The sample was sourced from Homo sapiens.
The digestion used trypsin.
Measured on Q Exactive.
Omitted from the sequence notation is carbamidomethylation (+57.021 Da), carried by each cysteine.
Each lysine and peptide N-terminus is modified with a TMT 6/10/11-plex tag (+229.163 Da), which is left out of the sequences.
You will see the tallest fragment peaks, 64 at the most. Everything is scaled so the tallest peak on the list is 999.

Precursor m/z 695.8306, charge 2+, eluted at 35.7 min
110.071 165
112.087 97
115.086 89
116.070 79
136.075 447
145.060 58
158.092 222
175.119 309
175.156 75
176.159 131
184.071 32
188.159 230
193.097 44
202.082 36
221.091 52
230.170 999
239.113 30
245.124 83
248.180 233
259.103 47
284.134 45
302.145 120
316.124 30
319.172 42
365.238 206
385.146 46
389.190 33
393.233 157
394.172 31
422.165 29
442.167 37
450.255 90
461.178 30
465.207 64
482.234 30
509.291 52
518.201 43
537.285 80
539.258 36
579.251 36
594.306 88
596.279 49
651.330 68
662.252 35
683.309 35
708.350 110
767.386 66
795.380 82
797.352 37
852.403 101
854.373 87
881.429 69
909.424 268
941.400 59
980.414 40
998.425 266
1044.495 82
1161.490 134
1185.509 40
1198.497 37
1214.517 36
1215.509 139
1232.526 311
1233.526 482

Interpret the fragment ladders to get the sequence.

In neutral form, the 2+ precursor at m/z 695.8306 has a mass of 1389.647 Da.

y series read C-terminus first; origin at water plus a proton (19.018):
y1 175.119: +156.101 = R
y3 319.172: +144.053 = possibly G + S
y4 482.234: +163.062 = Y
y5 539.258: +57.024 = G
y6 596.279: +57.021 = G
y7 683.309: +87.030 = S
y? 797.352: +114.043 = maybe N, or G + G
y? 854.373: +57.021 = G
y? 941.400: +87.027 = S
y? 998.425: +57.025 = G
Mass difference, last y ion to MH+: 392.23 = Y with the terminal +229.16

b ladder (N-terminus first), start = proton (1.007):
b1 393.233: +392.226 = Y with the terminal +229.16
b2 450.255: +57.022 = G
b3 537.285: +87.030 = S
b4 594.306: +57.021 = G
b5 651.330: +57.024 = G
b6 708.350: +57.020 = G
b7 795.380: +87.030 = S
b8 852.403: +57.023 = G
b9 909.424: +57.021 = G

These singly charged ions give only part of the sequence: YGSGGGSGGY<gap 144.053>R.

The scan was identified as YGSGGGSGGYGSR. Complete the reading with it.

144.053 = GS (calculated 144.053)
Calculated mass 1389.648 Da; observed 1389.647 Da.

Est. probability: 99%
Peak assignments: 112.087 (immonium R-NH3); 136.075 (immonium Y); 145.060 (internal-GS); 158.092 (y1-NH3); 175.119 (y1); 184.071 (internal-GSG-H2O); 193.097 (internal-GY-CO); 202.082 (internal-GSG); 221.091 (internal-GY); 230.170 (cleaved tag); 245.124 (y2-NH3); 259.103 (internal-GSGG); 302.145 (y3-NH3); 319.172 (y3); 365.238 (a1); 393.233 (b1); 450.255 (b2); 465.207 (y4-NH3); 482.234 (y4); 509.291 (a3); 537.285 (b3); 539.258 (y5); 579.251 (y6-NH3); 594.306 (b4); 596.279 (y6); 651.330 (b5); 683.309 (y7); 708.350 (b6); 767.386 (a7); 795.380 (b7); 797.352 (y9); 852.403 (b8); 854.373 (y10); 881.429 (a9); 909.424 (b9); 941.400 (y11); 980.414 (y12-H2O); 998.425 (y12)